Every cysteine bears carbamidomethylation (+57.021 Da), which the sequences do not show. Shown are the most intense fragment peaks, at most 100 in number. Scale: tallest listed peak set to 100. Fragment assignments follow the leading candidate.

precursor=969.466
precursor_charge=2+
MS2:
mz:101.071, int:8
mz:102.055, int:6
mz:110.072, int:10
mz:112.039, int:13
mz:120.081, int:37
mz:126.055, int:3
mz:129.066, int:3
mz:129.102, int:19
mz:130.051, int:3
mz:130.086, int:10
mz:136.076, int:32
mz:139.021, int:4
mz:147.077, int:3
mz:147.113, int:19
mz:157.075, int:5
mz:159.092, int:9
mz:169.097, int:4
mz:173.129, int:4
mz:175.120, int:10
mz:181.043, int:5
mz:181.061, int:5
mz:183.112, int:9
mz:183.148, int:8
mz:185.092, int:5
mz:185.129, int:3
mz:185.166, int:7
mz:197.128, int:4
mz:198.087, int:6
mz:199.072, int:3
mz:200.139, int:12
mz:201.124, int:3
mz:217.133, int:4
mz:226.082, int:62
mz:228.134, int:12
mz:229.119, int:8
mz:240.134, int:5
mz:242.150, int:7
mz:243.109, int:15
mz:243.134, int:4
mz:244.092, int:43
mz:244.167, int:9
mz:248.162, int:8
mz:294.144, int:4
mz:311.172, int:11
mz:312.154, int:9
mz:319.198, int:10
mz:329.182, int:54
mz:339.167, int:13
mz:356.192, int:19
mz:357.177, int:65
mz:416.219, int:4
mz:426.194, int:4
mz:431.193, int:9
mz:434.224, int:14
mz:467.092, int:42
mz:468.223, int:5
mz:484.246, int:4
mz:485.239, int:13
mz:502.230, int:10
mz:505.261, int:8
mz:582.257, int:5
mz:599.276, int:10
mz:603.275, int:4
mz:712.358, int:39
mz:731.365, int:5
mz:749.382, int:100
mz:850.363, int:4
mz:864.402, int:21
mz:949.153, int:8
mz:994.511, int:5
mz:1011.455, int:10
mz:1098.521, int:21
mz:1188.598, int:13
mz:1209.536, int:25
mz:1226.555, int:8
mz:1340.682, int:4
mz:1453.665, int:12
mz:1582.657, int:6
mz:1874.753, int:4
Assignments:
147.11,y1
248.16,y2
319.20,y3
434.22,y4
505.26,y5
749.38,y7
864.40,y8
1098.52,y10
1226.56,y11
130.05,b1
244.09,b2
357.18,b3
485.24,b4
599.28,b5
712.36,b6
129.10,y1-H2O
130.09,y1-NH3
416.22,y4-H2O
731.37,y7-H2O
1209.54,y11-NH3
226.08,b2-H2O
339.17,b3-H2O
582.26,b5-NH3
102.06,a1
329.18,a3
200.14,int(NI-CO)
228.13,int(NI)
242.15,int(IQ)
243.11,int(QN)
356.19,int(NIQ)
431.19,int(DPFA)
502.23,int(PFADA)
603.28,int(PFADAT)
101.07,imm. Q
120.08,imm. F
Peptide call: (ac)-SNIQNLQSFDPFADATK, 0.99
Formula: C85H128N22O30; Calculated monoisotopic mass: 1936.9167 Da; Share of listed intensity explained: 68%; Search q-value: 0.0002; Species: Danio rerio; Neutral mass: 1936.917 Da; Order not shown by the fragments: S8-F9, P11-F12

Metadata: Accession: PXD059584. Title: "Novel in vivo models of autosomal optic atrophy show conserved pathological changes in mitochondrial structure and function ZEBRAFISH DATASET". The specimen is from Danio rerio. The sample: material: larval heads. Digestion: trypsin. Acquired on Q Exactive. Multiply charged fragments may be listed at their singly charged m/z, since the data were charge-deconvoluted.